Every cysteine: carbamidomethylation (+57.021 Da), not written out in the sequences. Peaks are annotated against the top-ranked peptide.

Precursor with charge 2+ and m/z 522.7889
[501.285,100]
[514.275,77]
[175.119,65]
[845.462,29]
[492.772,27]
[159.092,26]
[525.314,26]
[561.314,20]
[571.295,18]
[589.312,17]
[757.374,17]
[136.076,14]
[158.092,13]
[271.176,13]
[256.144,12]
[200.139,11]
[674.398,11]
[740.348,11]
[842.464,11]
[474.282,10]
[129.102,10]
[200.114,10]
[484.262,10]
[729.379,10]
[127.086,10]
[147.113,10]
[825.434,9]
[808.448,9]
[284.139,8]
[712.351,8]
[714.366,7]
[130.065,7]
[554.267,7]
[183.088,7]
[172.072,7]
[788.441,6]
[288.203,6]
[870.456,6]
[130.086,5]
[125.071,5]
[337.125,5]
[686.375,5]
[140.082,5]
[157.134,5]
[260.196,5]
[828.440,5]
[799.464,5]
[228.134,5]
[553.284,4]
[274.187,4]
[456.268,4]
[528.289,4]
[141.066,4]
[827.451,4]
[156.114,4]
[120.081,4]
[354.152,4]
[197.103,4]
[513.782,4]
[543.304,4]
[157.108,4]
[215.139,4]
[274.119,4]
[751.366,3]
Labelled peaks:
175.119,y1
288.203,y2
474.282,y3
561.314,y4
674.398,y5
788.441,y6
845.462,y7
200.114,b1
484.262,b4
571.295,b5
757.374,b6
870.456,b7
157.108,y1-H2O
158.092,y1-NH3
271.176,y2-NH3
543.304,y4-H2O
827.451,y7-H2O
828.440,y7-NH3
354.152,b3-NH3
553.284,b5-H2O
554.267,b5-NH3
740.348,b6-NH3
456.268,a4
729.379,a6
842.464,a7
513.782,precursor-H2O(2+)
514.275,precursor-NH3(2+)
172.072,internal GN
200.139,internal NL-CO
228.134,internal NL
274.119,internal SW
159.092,immonium W
Top hit: (+43.01)-RGNLSWLR (confident)
Formula: C45H73N17O12
Theoretical neutral mass: 1043.5625 Da
Precursor error: +0.8 ppm
Share of listed intensity explained: 55%
From protein: Osteoclast-stimulating factor 1 (OSTF1, Q92882)
Position in protein: 83-90
Observed mass: 1043.563 Da
Order not fixed by the main ion series: none

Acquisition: The material is from Homo sapiens. Digestion of the proteins employed trypsin. Precursor fragmentation: HCD.